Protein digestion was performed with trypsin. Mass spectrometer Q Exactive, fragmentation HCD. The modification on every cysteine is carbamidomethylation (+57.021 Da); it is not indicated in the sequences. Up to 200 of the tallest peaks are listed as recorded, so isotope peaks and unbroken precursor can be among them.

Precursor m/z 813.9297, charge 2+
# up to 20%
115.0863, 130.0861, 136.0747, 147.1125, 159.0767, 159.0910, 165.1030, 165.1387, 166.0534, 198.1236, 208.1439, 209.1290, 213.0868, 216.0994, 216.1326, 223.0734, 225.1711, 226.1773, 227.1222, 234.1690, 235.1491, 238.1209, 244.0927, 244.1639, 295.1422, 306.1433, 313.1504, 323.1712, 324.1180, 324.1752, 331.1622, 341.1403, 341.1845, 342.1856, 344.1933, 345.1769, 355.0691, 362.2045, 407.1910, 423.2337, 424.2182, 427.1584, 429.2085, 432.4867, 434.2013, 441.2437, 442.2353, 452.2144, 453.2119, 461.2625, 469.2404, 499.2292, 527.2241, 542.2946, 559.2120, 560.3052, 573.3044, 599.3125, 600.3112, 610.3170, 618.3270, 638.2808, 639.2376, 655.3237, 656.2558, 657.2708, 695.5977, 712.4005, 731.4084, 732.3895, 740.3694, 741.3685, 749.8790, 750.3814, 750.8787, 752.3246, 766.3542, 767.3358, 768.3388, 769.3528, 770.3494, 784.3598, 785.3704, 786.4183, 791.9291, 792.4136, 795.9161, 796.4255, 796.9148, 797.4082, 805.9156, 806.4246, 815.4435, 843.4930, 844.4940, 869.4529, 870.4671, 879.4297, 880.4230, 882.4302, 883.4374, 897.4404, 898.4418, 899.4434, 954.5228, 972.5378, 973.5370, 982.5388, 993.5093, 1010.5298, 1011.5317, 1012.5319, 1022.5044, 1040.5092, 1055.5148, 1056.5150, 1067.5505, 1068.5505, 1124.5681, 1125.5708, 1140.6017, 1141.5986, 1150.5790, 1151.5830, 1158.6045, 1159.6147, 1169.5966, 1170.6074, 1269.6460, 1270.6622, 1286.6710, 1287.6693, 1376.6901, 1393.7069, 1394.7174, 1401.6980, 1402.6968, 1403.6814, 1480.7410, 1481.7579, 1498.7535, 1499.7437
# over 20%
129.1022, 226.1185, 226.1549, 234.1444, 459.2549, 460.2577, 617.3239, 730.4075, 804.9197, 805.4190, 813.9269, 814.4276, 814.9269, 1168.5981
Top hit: KPDQWEIIGTPQSK [very strong, 99%]
Modifications: none | Chemical formula: C73H115N19O23 | Precursor mass error: +2.2 ppm | Intensity explained: 85%
Annotated peaks: y1-H2O = 129.1022; y1-NH3 = 130.0861; y1 = 147.1125; GT internal = 159.0767; immonium W = 159.0910; PQ-CO internal = 198.1236; b2-H2O = 208.1439; b2-NH3 = 209.1290; PD internal = 213.0868; QS internal = 216.0994; y2-H2O = 216.1326; PQ internal = 226.1185; b2 = 226.1549; PQ internal iso1 = 227.1222; y2 = 234.1444; y2 iso1 = 235.1491; DQ internal = 244.0927; PQS-H2O internal = 295.1422; PQS internal = 313.1504; b3-H2O = 323.1712; b3-H2O iso1 = 324.1752; b3 = 341.1845; b3 iso1 = 342.1856; y3-H2O = 344.1933; y3-NH3 = 345.1769; y3 = 362.2045; y4-H2O = 441.2437; b4-NH3 = 452.2144; y4 = 459.2549; y4 iso1 = 460.2577; y4 iso2 = 461.2625; b4 = 469.2404; PDQW internal = 527.2241; y5-H2O = 542.2946; DQWE internal = 559.2120; y5 = 560.3052; y6-H2O = 599.3125; y6-H2O iso1 = 600.3112; y6 = 617.3239; y6 iso1 = 618.3270; b5 = 655.3237; y7-H2O = 712.4005; y7 = 730.4075; y7 iso1 = 731.4084; y13-NH3++ = 741.3685; y13++ = 749.8790; y13++ iso1 = 750.3814; y13++ iso2 = 750.8787; b6-H2O = 766.3542; b6-NH3 = 767.3358; b6-NH3 iso1 = 768.3388; PDQWEI internal = 769.3528; PDQWEI internal iso1 = 770.3494; b6 = 784.3598; b6 iso1 = 785.3704; precursor-H2O++ = 804.9197; precursor-NH3++ = 805.4190; precursor-NH3++ iso1 = 805.9156; precursor-NH3++ iso2 = 806.4246; precursor++ = 813.9269; precursor++ iso1 = 814.4276; precursor++ iso2 = 814.9269; y8 = 843.4930; y8 iso1 = 844.4940; a7 = 869.4529; b7-H2O = 879.4297; b7-NH3 = 880.4230; b7 = 897.4404; b7 iso1 = 898.4418; b7 iso2 = 899.4434; y9-H2O = 954.5228; y9 = 972.5378; y9 iso1 = 973.5370; a8 = 982.5388; b8-NH3 = 993.5093; b8 = 1010.5298; b8 iso1 = 1011.5317; b8 iso2 = 1012.5319; b9 = 1067.5505; b9 iso1 = 1068.5505; y10-H2O = 1140.6017; y10-H2O iso1 = 1141.5986; b10-H2O = 1150.5790; b10-H2O iso1 = 1151.5830; y10 = 1158.6045; y10 iso1 = 1159.6147; b10 = 1168.5981; b10 iso1 = 1169.5966; b10 iso2 = 1170.6074; y11-NH3 = 1269.6460; y11 = 1286.6710; y11 iso1 = 1287.6693; b12-NH3 = 1376.6901; b12 = 1393.7069; b12 iso1 = 1394.7174; y12 = 1401.6980; y12 iso1 = 1402.6968; b13 = 1480.7410; y13 = 1498.7535